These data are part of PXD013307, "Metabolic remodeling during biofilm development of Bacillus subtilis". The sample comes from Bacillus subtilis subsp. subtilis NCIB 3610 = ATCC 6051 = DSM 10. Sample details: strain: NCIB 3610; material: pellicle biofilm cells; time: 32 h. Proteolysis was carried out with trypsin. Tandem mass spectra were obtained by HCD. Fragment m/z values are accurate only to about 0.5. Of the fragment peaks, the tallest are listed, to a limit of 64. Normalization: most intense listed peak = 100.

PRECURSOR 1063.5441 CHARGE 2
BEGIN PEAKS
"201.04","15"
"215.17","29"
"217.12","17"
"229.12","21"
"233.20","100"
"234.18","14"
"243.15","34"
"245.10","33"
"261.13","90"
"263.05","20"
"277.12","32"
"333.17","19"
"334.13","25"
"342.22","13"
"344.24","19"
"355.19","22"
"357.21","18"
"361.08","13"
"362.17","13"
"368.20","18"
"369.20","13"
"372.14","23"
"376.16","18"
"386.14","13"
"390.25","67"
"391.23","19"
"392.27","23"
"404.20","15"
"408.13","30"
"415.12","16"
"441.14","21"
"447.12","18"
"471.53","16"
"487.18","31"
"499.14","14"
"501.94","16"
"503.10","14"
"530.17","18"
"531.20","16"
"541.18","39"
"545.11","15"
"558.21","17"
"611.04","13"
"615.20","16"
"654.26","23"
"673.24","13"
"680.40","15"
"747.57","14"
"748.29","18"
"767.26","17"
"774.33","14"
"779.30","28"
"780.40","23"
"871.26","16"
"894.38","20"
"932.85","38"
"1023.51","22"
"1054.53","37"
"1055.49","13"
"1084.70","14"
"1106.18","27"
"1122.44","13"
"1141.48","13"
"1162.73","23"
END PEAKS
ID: EAANMDPQEFLLLIHAWK (0.90)
PTMs: none
Formula: C98H148N24O27S
Theoretical neutral mass: 2125.0666 Da
Precursor mass error: +3.3 ppm
Share of listed intensity explained: 16%
Bonds covered: 7 of 17
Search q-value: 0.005
From protein: Polyketide synthase PksR (pksR, O31784)
Protein positions: 1607-1624
Precursor neutral mass: 2125.074 Da
Residues the ladder does not order: E1-A2, A3-N4, M5-L12, W17-K18
Fragment assignments:
- 333.17: y2
- 404.20: y3
- 541.18: y4
- 654.26: y5
- 767.26: y6
- 871.26: y14^2
- 201.04: b2
- 386.14: b4
- 368.20: b4-H2O
- 499.14: b5-H2O
- 615.20: b6-NH3
- 1054.53: parent-H2O^2